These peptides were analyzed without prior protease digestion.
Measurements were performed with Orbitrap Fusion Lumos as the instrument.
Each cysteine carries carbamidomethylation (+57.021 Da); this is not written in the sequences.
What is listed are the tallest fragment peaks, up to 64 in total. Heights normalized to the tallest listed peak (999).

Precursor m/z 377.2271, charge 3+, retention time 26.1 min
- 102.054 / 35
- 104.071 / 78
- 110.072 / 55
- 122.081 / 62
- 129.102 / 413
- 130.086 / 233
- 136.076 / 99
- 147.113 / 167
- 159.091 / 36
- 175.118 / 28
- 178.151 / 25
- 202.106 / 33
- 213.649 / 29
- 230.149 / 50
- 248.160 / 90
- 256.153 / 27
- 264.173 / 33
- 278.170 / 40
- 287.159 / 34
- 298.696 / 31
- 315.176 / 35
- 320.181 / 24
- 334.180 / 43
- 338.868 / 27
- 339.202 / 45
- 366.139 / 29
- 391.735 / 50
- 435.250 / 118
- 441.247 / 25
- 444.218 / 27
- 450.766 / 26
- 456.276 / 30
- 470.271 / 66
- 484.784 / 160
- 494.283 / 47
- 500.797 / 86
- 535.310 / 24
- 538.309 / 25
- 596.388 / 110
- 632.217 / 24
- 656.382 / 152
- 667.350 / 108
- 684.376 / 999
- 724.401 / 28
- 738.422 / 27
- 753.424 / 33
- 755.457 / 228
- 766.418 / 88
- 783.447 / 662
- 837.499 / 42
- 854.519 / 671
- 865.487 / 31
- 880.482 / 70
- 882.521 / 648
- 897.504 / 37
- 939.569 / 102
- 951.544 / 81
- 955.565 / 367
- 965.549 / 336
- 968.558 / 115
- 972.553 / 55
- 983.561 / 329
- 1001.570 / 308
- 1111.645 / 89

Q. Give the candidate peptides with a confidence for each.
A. RLREEVVTK
How sure: very high, 99%
Other contenders: n/a

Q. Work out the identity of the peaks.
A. y1 (147.113), y2 (248.160), b3(2+) (213.649), b4(2+) (278.170), b5 (684.376), b6 (783.447), b7 (882.521), b8 (983.561), y1-H2O (129.102), y1-NH3 (130.086), y2-H2O (230.149), y8-H2O (955.565), b4-NH3 (538.309), b5-NH3 (667.350), b5-NH3(2+) (334.180), b6-NH3 (766.418), b7-NH3 (865.487), b8-H2O (965.549), a5 (656.382), a7 (854.519), E immonium (102.054)

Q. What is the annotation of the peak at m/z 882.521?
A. The ion b7 gives the peak at m/z 882.521; it corresponds to the first 7 residues (RLREEVV), charge 1+.